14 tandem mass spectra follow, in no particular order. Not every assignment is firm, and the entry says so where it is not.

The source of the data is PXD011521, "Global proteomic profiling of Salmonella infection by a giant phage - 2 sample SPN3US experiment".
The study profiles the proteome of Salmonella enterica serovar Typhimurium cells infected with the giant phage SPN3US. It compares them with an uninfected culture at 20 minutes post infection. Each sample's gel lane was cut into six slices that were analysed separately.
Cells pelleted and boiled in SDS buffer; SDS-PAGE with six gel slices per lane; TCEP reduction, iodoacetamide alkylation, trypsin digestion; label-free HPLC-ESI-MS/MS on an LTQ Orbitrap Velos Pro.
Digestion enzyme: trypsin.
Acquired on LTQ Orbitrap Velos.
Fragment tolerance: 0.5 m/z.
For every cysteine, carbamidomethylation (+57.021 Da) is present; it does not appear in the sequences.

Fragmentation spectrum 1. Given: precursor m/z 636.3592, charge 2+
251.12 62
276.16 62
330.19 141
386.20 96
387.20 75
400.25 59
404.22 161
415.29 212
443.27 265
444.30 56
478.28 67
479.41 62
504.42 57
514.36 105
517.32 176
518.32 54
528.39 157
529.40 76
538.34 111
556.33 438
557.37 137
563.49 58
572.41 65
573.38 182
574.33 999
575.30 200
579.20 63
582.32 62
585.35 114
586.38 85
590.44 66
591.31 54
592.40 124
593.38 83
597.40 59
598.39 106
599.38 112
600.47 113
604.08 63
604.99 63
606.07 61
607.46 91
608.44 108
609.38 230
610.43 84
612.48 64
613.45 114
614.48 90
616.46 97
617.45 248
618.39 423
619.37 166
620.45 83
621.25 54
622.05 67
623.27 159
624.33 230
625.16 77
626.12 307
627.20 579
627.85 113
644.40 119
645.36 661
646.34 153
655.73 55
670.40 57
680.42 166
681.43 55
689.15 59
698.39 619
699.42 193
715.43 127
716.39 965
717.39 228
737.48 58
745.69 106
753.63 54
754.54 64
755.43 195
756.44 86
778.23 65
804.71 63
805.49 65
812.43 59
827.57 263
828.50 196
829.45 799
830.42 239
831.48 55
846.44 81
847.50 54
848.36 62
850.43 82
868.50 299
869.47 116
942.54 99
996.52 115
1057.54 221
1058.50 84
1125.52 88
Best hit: LTDILAAGLQQ(deam)K, secure, 98%
Theoretical neutral mass: 1270.7133 Da | Precursor error: -7.4 ppm | Share of listed intensity explained: 62% | Bonds covered: 10 of 11
Annotation: y5 at 574.33; y7 at 716.39; y8 at 829.45; y6 at 645.36; b7 at 698.39; parent-H2O++ at 627.20; b5 at 556.33; b9 at 868.50; b4 at 443.27; y8 isotope at 830.42; b6-H2O at 609.38; y7 isotope at 717.39; y10 at 1057.54; a4 or y8++ at 415.29; y5 isotope at 575.30; b8 at 755.43; b7 isotope at 699.42; y4 at 517.32; b7-H2O at 680.42; y3 at 404.22; a5 at 528.39; y6 isotope at 646.34; b3 at 330.19; b5 isotope at 557.37; b9 isotope at 869.47; b10 at 996.52; a6 at 599.38; b5-H2O at 538.34; y9 at 942.54; y3-H2O at 386.20; b11 at 1125.52; b8 isotope at 756.44; y10 isotope at 1058.50; b6-H2O isotope at 610.43; b9-H2O at 850.43; y2 at 276.16; y8-NH3 at 812.43; b8-H2O at 737.48; a7 at 670.40; b4 isotope at 444.30; b7-H2O isotope at 681.43; y4 isotope at 518.32

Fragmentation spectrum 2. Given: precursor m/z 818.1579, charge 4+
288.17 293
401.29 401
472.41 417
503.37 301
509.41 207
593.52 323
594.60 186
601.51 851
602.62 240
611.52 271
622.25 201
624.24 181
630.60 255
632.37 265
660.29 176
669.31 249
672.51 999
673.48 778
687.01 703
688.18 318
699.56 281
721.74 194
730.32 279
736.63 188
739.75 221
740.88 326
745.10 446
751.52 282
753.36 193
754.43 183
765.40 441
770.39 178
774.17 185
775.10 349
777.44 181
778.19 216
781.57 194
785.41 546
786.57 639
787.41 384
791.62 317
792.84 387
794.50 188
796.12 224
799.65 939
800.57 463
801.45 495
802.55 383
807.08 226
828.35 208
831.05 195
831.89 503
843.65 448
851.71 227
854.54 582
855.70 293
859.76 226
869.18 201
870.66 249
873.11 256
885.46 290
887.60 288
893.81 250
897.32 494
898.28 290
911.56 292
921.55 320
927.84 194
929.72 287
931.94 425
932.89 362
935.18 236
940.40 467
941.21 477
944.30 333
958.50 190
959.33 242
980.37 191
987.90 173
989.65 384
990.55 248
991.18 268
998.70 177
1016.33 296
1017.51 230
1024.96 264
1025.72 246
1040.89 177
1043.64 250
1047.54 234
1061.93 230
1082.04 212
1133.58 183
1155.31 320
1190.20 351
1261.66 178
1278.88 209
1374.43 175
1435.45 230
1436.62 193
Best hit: AGM(ox)VQGLLQEFSLSSQEGVALM(diox)CLAEALLR, uncertain, 40%
Annotation: y6 at 672.51; y5 at 601.51; b8 at 786.57; y7 at 785.41; y16++ at 897.32; b18++ or y17++ at 940.40; y4 at 472.41; y3 at 401.29; b8 isotope at 787.41; b19++ at 989.65; b5 at 503.37; b20-H2O++ at 1016.33; y2 at 288.17; b17++ at 911.56; y10++ at 611.52; b10 at 1043.64; y5 isotope at 602.62; b27++ at 1435.45; b15-H2O++ at 774.17; y19++ at 1040.89

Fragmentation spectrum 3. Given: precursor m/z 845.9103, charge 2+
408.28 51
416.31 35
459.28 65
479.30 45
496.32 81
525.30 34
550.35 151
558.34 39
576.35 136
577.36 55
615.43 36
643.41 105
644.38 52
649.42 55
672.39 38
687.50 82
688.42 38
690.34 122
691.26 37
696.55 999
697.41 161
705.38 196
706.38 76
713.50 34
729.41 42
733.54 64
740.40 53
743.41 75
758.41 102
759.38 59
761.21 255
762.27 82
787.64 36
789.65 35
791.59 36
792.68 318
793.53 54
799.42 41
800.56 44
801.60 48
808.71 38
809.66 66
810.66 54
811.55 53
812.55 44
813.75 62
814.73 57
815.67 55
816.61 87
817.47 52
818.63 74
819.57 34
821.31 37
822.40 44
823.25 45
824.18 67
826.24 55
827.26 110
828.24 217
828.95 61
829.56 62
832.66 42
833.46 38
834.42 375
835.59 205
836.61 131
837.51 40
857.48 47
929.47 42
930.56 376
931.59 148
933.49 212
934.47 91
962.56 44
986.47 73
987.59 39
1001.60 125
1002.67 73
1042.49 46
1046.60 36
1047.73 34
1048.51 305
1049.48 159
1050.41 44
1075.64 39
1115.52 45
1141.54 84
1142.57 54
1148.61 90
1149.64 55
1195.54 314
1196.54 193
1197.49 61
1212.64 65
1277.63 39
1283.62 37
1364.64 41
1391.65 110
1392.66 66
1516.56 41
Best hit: LGEPVFDVQ(deam)ECQIR, secure, 99%
Theoretical neutral mass: 1689.8032 Da | Precursor error: +1.7 ppm | Share of listed intensity explained: 49% | Bonds covered: 9 of 13
Annotation: y11++ at 696.55; y6 at 834.42; y9 at 1195.54; y8 at 1048.51; y12++ at 761.21; y7 at 933.49; y6 isotope at 835.59; y5 at 705.38; y9 isotope at 1196.54; y8 isotope at 1049.48; y4 at 576.35; y11 at 1391.65; b6 at 643.41; b7 at 758.41; y7 isotope at 934.47; y11-H2O++ or y5-H2O at 687.50; b5 at 496.32; y5 isotope at 706.38; b9 at 986.47; y11 isotope at 1392.66; b7 isotope at 759.38; y4 isotope at 577.36; b7-H2O at 740.40; b6 isotope at 644.38; b8 at 857.48; b10 at 1115.52; y10-NH3 at 1277.63; y4-H2O at 558.34; b9 isotope at 987.59; a6 at 615.43; y3 at 416.31

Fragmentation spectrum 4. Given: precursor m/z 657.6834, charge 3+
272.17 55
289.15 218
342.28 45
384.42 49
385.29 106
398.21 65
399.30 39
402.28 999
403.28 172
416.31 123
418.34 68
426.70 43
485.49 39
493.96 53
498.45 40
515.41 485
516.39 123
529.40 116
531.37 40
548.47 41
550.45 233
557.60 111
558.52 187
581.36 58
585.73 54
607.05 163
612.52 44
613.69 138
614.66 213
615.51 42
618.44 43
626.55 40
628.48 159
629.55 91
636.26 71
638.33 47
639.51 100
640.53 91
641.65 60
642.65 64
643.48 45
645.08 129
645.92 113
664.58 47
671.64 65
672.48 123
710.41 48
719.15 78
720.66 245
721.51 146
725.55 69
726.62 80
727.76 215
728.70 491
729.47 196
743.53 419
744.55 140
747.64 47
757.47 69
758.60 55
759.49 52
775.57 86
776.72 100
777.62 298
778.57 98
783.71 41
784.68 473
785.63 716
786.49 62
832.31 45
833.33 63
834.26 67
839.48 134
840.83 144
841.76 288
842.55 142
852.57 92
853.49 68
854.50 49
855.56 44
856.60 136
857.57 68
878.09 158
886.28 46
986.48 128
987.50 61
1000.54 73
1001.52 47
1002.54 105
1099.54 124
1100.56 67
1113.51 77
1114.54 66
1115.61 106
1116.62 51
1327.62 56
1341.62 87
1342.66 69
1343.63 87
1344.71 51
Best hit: none found

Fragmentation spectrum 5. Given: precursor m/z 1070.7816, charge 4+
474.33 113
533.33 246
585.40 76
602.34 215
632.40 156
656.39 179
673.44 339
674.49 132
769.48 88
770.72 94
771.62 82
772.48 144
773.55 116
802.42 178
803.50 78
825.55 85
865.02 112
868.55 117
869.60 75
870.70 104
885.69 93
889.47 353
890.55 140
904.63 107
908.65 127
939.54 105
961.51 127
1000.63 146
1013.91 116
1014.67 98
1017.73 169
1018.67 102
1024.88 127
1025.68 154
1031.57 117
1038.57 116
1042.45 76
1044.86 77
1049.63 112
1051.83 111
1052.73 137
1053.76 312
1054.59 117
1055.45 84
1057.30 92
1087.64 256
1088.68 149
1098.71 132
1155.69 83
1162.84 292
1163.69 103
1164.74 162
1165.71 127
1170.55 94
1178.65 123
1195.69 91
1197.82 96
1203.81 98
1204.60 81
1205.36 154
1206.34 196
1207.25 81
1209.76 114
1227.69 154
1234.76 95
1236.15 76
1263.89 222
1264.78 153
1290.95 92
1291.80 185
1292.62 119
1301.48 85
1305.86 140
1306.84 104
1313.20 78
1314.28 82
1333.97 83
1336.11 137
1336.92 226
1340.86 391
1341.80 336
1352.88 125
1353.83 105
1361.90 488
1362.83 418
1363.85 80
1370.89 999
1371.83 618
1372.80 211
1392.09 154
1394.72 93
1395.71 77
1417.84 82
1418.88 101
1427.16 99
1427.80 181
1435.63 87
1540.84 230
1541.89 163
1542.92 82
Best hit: CGDAQ(deam)M(ox)LLAEEQTQLAHLNNTAVTIPAATLSDLVAQQAQK, outside chance, 35%; or CGDAQM(ox)LLAEEQTQLAHLN(deam)NTAVTIPAATLSDLVAQQAQK, outside chance, 10%; or CGDAQM(ox)LLAEEQ(deam)TQLAHLNNTAVTIPAATLSDLVAQQAQK, outside chance, 10%; or CGDAQM(ox)LLAEEQTQLAHLNN(deam)TAVTIPAATLSDLVAQQAQK, outside chance, 10%
The peaks do not settle the modification site.
Annotation for the first candidate: b25++ at 1370.89; b25-H2O++ at 1361.90; y6 at 673.44; y10 at 1087.64; y15 at 1540.84; b23++ at 1263.89; y5 at 602.34; y13 at 1372.80; y6-NH3 at 656.39; y15 isotope at 1541.89; y10 isotope at 1088.68; y9 at 1000.63; y7 at 772.48; y6 isotope at 674.49; b21++ at 1178.65; y8-NH3 at 868.55; y20++ or b18++ at 1013.91; y4 at 474.33; y8 at 885.69; b24++ at 1314.28; y5-NH3 at 585.40; y8-NH3 isotope at 869.60

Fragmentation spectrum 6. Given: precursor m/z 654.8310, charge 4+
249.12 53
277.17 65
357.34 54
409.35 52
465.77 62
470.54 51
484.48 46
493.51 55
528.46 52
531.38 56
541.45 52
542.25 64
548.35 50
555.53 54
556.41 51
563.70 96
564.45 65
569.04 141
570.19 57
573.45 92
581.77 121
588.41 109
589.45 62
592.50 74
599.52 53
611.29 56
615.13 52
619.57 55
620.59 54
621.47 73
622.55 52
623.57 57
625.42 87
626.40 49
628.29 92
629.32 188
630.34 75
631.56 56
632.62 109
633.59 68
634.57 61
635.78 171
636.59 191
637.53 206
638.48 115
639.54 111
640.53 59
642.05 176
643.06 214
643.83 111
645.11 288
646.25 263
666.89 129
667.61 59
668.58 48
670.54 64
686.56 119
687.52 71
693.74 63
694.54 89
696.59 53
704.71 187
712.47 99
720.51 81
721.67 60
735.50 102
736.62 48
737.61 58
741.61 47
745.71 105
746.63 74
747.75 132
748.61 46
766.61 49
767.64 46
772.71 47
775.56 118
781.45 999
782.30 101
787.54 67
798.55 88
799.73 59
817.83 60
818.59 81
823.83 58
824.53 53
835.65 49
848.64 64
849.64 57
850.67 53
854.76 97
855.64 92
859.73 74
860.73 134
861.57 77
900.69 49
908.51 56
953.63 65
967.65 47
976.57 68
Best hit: DHDTGVSPVFAGGIEYAITPEIATR, favoured, 75%
Annotation: y15++ at 781.45; y6 at 686.56; y11++ at 632.62; b7 at 712.47; b11++ at 563.70; b6 at 625.42; y7 at 787.54; b9 at 908.51

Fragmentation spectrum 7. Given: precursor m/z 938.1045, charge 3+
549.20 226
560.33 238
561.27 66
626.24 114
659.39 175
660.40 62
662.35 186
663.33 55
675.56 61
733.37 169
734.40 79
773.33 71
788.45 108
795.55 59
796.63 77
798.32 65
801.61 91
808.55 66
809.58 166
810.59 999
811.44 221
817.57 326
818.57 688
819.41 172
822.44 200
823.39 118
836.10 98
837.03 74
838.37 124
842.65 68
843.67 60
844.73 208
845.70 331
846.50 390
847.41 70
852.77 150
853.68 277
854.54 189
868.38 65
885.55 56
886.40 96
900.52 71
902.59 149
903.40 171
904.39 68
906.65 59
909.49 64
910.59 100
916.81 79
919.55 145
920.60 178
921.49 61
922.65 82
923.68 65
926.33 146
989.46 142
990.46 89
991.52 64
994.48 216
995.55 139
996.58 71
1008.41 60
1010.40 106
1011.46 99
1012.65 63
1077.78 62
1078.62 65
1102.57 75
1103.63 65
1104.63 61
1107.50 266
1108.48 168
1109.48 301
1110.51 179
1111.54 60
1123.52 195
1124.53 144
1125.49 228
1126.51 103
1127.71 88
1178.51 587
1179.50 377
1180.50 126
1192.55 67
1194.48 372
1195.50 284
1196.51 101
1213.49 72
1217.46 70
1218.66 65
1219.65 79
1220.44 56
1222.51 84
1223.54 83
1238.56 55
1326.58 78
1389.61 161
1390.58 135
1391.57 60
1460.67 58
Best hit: FDGFVHSIGFAPADQLDGDYVNAVTR with an M+1 precursor, probable, 90%
Theoretical neutral mass: 2810.3300 Da | Share of listed intensity explained: 30% | Bonds covered: 12 of 25
Annotation: b11 at 1178.51; b11 isotope at 1179.50; y15++ at 817.57; y10 at 1109.48; b10 at 1107.50; y5 at 560.33; y9 at 994.48; y7 at 822.44; y21++ at 1123.52; y10 isotope at 1110.51; y6 at 659.39; b8 at 903.40; y13++ at 733.37; b10 isotope at 1108.48; y16++ at 852.77; y17++ at 926.33; y7 isotope at 823.39; y11 at 1222.51; b8 isotope at 904.39; y5 isotope at 561.27; b17++ at 909.49; y6 isotope at 660.40; b15++ at 795.55

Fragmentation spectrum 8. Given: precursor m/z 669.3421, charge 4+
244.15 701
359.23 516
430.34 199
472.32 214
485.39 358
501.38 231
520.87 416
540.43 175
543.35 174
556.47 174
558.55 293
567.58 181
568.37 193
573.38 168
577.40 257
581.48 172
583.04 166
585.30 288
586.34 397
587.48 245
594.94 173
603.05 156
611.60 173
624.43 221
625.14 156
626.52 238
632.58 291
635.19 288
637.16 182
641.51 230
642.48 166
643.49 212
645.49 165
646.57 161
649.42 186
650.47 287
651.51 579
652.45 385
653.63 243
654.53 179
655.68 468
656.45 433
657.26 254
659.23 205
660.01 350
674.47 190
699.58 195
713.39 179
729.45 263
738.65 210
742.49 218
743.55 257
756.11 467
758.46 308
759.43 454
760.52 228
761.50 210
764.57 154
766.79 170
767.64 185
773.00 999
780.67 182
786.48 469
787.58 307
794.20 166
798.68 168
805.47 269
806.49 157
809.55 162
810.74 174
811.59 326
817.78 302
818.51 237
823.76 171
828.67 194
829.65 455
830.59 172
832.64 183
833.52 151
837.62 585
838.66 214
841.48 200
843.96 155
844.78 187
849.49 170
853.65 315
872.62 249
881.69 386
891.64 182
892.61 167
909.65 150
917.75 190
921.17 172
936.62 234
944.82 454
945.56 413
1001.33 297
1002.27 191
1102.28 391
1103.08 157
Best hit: STLKPEGQQALDQ(deam)LYSQLSNLDPK, favoured, 80%; or STLKPEGQQ(deam)ALDQLYSQLSNLDPK, outside chance, 5%
The peaks do not settle the modification site.
Annotation for the first candidate: y2 at 244.15; b15++ at 837.62; y3 at 359.23; y7 at 786.48; b14++ at 756.11; y22+++ at 829.65; b17++ at 944.82; b10++ at 520.87; y5 at 586.34; b20++ at 1102.28; b9++ at 485.39; y15++ at 853.65; y7 isotope at 787.58; y14++ at 817.78; b11++ at 577.40; y4 at 472.32; b8 at 841.48; b4 at 430.34; b13++ at 699.58; y16++ at 917.75; b7 at 713.39

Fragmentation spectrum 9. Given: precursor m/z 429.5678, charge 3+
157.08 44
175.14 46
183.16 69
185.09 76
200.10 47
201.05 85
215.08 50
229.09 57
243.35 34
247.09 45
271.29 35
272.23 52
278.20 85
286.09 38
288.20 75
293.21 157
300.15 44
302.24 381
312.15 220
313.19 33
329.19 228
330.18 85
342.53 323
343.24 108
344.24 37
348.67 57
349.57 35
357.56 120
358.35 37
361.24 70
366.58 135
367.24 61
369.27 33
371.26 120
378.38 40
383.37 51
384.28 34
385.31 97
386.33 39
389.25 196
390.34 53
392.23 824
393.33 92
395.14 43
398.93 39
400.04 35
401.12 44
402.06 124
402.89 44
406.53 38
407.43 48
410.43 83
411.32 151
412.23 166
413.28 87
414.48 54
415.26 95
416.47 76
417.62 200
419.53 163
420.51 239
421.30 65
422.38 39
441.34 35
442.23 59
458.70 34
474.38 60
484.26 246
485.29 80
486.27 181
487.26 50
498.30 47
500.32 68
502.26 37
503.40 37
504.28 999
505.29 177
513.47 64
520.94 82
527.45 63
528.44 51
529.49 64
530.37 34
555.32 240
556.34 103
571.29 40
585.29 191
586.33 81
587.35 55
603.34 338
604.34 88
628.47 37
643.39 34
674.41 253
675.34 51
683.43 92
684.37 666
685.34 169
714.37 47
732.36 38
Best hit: IDAALAQ(deam)VDTLR, secure, 98%
Theoretical neutral mass: 1285.6878 Da | Precursor error: -4.8 ppm | Share of listed intensity explained: 51% | Bonds covered: 9 of 11
Annotation: y4 at 504.28; b8++ at 392.23; b7 at 684.37; y5++ at 302.24; y5 at 603.34; b7++ at 342.53; b5 at 484.26; b6 at 555.32; y3 at 389.25; y5-H2O at 585.29; y4-H2O at 486.27; y4 isotope at 505.29; b7 isotope at 685.34; b4 or y3-H2O at 371.26; b6 isotope at 556.34; y5 isotope at 604.34; a2 at 201.05; b6++ at 278.20; b5 isotope at 485.29; y2 at 288.20; b2 at 229.09; y3 isotope at 390.34; y1 at 175.14; b3 at 300.15; y6 at 732.36

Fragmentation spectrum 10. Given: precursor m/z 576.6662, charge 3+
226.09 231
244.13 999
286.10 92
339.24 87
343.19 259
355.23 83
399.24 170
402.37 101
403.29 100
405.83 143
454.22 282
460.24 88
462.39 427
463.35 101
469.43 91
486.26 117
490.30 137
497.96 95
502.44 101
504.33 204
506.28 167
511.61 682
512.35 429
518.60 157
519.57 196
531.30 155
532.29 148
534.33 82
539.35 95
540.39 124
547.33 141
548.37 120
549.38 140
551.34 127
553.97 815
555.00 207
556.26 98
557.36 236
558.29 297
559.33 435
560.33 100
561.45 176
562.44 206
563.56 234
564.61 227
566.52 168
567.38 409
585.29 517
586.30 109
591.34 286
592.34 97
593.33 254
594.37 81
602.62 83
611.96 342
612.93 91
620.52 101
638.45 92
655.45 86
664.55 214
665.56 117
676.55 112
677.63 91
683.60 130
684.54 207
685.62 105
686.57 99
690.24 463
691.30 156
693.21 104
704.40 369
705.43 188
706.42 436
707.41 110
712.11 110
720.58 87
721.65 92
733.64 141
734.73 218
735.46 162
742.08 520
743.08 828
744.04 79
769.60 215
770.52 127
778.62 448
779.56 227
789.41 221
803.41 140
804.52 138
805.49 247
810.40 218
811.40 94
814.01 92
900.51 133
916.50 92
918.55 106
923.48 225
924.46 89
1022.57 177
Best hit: unidentified

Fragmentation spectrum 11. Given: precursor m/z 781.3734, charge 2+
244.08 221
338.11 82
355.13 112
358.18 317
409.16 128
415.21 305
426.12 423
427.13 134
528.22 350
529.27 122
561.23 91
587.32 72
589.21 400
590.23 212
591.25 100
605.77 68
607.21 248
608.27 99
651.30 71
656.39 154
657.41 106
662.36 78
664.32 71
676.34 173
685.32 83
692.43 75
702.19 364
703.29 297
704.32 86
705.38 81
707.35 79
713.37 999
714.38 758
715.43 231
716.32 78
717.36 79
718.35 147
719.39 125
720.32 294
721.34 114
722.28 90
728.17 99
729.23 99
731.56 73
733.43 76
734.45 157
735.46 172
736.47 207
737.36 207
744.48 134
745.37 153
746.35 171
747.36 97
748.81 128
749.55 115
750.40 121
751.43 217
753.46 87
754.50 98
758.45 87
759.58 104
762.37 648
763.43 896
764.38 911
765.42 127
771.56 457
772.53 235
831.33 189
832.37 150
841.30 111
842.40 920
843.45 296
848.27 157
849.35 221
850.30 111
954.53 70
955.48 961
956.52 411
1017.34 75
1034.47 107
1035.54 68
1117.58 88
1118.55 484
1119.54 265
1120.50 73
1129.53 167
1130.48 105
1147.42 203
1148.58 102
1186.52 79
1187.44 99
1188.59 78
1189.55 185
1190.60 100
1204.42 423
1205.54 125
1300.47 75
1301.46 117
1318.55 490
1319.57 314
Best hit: ENEAYLQ(deam)GQLGNPK, probable, 95%
Theoretical neutral mass: 1560.7420 Da | Precursor error: -6.2 ppm | Share of listed intensity explained: 50% | Bonds covered: 9 of 13
Annotation: y7 at 713.37; y9 at 955.48; y8 at 842.40; y12 or b12 at 1318.55; y10 at 1118.55; b4-H2O at 426.12; b11 at 1204.42; y9 isotope at 956.52; b5-H2O at 589.21; b6-H2O at 702.19; y5 at 528.22; y3 at 358.18; y4 at 415.21; y8 isotope at 843.45; b6 at 720.32; y10 isotope at 1119.54; b5 at 607.21; b7 at 849.35; b2 or y2 at 244.08; b10 at 1147.42; b7-H2O at 831.33; y11 at 1189.55; b10-H2O at 1129.53; y6 at 656.39; b11 isotope at 1205.54; y5 isotope at 529.27; b6 isotope at 721.34; b3-H2O at 355.13; b7 isotope at 850.30; b9 at 1034.47; b10 isotope at 1148.58; y11 isotope at 1190.60; b5 isotope at 608.27; b11-NH3 at 1187.44; b11-H2O at 1186.52; b11-NH3 isotope at 1188.59; a6 at 692.43; b9-NH3 at 1017.34; b9 isotope at 1035.54

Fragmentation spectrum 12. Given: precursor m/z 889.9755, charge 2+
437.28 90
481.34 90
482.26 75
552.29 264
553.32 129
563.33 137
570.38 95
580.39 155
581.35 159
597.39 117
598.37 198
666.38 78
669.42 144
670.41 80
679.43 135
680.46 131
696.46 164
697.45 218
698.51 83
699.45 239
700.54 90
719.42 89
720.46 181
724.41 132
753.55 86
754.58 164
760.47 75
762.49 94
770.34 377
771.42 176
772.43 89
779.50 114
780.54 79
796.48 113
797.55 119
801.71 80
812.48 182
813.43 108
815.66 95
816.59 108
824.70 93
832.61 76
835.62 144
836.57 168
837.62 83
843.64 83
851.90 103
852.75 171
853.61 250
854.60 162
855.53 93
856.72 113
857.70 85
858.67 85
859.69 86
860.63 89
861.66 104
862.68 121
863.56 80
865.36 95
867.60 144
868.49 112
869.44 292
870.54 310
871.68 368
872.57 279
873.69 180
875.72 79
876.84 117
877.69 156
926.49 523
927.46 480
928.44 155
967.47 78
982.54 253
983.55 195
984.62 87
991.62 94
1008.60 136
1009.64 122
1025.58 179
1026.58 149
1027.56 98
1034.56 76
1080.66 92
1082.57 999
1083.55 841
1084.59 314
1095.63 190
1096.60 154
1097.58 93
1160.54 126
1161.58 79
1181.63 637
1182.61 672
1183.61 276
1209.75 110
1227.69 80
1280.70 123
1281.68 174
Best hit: VGVN(deam)QVVGVNLFDVYR, uncertain, 60%; or VGVNQ(deam)VVGVNLFDVYR, outside chance, 35%
The peaks do not settle the modification site.
Annotation for the first candidate: y9 at 1082.57; y9 isotope at 1083.55; y10 at 1181.63; y7 at 926.49; y4 at 552.29; b9 at 853.61; y5 at 699.45; b7 at 697.45; b6 at 598.37; y6 at 812.48; y8 at 1025.58; b9 isotope at 854.60; b6-NH3 at 581.35; b6-H2O at 580.39; y8 isotope at 1026.58; a7 at 669.42; b7-H2O at 679.43; y4 isotope at 553.32; y11 at 1280.70; y6 isotope at 813.43; a6 at 570.38; b11 at 1080.66; y3 at 437.28; b5-H2O at 481.34; y5 isotope at 700.54; b7 isotope at 698.51; b12 at 1227.69; b10 at 967.47

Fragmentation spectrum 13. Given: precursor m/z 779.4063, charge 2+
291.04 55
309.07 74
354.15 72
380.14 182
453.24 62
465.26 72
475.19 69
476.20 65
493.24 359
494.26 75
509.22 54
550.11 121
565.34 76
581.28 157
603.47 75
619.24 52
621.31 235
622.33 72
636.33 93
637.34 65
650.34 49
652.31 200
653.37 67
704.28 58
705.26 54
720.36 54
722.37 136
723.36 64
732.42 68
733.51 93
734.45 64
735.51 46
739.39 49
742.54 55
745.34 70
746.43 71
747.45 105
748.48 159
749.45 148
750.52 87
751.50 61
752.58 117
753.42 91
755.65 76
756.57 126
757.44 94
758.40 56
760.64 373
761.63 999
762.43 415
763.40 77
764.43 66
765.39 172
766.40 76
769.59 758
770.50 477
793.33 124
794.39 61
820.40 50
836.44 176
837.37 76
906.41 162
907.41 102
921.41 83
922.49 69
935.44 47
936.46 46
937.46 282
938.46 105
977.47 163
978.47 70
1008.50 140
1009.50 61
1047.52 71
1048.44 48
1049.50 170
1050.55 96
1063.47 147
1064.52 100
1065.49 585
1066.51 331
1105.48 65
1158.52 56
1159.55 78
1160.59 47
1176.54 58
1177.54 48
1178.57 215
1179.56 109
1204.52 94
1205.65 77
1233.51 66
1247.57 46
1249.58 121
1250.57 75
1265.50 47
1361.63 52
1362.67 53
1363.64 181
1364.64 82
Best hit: none found

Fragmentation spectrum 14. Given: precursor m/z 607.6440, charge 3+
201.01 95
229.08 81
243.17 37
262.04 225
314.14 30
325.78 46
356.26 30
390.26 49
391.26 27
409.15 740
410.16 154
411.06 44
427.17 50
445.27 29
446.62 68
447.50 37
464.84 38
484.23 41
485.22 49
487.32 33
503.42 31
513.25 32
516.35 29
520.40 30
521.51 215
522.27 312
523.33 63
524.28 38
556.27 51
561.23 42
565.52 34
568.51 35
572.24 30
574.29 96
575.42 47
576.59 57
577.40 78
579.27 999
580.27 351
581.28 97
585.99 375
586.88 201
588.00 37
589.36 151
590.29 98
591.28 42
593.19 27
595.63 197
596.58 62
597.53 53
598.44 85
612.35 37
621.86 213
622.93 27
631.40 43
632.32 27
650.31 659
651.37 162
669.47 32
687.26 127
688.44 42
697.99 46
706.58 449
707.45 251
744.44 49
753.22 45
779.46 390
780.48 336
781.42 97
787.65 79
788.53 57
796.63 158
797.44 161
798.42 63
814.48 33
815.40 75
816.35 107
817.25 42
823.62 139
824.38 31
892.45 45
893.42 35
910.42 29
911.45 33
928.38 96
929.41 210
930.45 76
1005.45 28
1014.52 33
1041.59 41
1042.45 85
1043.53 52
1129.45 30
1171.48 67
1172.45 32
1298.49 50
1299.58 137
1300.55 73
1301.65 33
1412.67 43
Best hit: DLSEELQ(deam)ILEAGLFSR, secure, 98%
Theoretical neutral mass: 1819.9204 Da | Precursor error: -5.6 ppm | Share of listed intensity explained: 63% | Bonds covered: 12 of 15
Annotation: y5 at 579.27; y3 at 409.15; y6 at 650.31; b13++ at 706.58; y7 at 779.46; b10++ at 585.99; y5 isotope at 580.27; y4 at 522.27; y2 at 262.04; b11++ at 621.86; b8 at 929.41; y6 isotope at 651.37; y14++ at 796.63; y3 isotope at 410.16; b12 at 1299.58; b6 at 687.26; b7 at 816.35; b5 at 574.29; a2 at 201.01; b9 at 1042.45; b2 at 229.08; b8 isotope at 930.45; b12 isotope at 1300.55; b10 at 1171.48; y4 isotope at 523.33; b9 isotope at 1043.53; b5-H2O at 556.27; b4-H2O at 427.17; b5 isotope at 575.42; y8 at 892.45; b13 at 1412.67; b6 isotope at 688.44; y5-H2O at 561.23; b7 isotope at 817.25; b10 isotope at 1172.45; y9++ at 503.42; b4 at 445.27; y9 at 1005.45